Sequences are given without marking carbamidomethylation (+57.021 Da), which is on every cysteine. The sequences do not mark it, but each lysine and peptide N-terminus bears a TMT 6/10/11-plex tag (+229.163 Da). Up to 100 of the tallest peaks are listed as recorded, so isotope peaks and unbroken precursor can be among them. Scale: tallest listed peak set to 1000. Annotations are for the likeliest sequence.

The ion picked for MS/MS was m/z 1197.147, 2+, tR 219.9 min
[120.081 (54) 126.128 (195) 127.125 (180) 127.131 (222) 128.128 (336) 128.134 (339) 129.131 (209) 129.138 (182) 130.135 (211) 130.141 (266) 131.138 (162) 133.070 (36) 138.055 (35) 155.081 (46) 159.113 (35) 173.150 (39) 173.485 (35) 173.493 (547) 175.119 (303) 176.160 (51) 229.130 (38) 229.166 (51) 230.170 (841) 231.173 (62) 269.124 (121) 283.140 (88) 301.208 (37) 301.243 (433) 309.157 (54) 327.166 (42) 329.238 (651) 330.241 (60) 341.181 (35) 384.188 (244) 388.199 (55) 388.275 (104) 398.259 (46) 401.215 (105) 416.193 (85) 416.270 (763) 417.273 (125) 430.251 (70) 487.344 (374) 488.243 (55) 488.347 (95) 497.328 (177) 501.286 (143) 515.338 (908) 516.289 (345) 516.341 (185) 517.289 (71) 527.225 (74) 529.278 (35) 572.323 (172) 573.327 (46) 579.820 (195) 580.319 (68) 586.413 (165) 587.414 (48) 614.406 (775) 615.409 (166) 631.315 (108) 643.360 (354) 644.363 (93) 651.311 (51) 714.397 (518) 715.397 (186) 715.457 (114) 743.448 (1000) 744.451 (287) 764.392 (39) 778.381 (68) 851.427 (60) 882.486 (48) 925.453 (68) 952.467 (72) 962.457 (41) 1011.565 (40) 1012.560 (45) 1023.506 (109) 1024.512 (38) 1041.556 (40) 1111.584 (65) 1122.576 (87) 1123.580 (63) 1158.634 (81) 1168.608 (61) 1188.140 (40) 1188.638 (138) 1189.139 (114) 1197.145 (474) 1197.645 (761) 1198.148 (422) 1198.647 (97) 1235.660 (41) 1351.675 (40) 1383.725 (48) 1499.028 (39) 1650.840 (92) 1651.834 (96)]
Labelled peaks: y1 +R at 175.119, y3 +PE at 401.215, y4 +S at 488.243, y5 +Y at 651.311, y6 +L at 764.392, y7 +S at 851.427, y8 +T at 952.467, y9 +A at 1023.506, y10 +V at 1122.576, y11 +I at 1235.660, y15 at 1650.840, b1 +V at 329.238, b2 +S at 416.270, b3 +V at 515.338, b4 +V at 614.406, b5 +E at 743.448, b8 +PGN at 1011.565, b9 +F at 1158.634, y3-NH3 at 384.188, b2-H2O at 398.259, b3-H2O at 497.328, a1 at 301.243, a2 at 388.275, a3 at 487.344, a4 at 586.413, a5 at 715.457, prec-H2O^2 at 1188.140, prec-NH3^2 at 1188.638, prec^2 at 1197.145, int PG at 155.081, int PGN at 269.124, int PGNF at 416.193, int PGNFI at 529.278, immonium F at 120.081, tag ion at 230.170, reporter at 126.128, reporter at 127.125, reporter at 127.131, reporter at 128.128, reporter at 128.134, reporter at 129.131, reporter at 129.138, reporter at 130.135, reporter at 130.141, reporter at 131.138, tag ion iso1 at 231.173, b1 iso1 at 330.241, b2 iso1 at 417.273, a3 iso1 at 488.347, b3 iso1 at 516.341, a4 iso1 at 587.414, b4 iso1 at 615.409, b5 iso1 at 744.451, b8 iso1 at 1012.560, y9 iso1 at 1024.512, y10 iso1 at 1123.580, prec-NH3^2 iso1 at 1189.139, prec^2 iso1 at 1197.645, prec^2 iso2 at 1198.148, prec^2 iso3 at 1198.647, y15 iso1 at 1651.834
Ranking: {"VSVVEPGNFIVATSLYSPER": "very strong, 99%"}
PTMs: only the fixed ones
Theoretical neutral mass: 2392.2841 Da
Intensity explained: 77%
Backbone bonds with an ion: 16 of 19
Order not fixed by the main ion series: P6-N8, P18-E19

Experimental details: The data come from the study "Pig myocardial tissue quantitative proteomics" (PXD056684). The sample material stems from Sus scrofa domesticus. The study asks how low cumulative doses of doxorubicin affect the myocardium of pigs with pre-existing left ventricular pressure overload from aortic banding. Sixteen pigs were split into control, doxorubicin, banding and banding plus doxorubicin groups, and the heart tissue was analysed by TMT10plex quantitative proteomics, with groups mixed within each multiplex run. Protease used: trypsin. The instrument was Orbitrap Fusion, and the fragmentation method was HCD.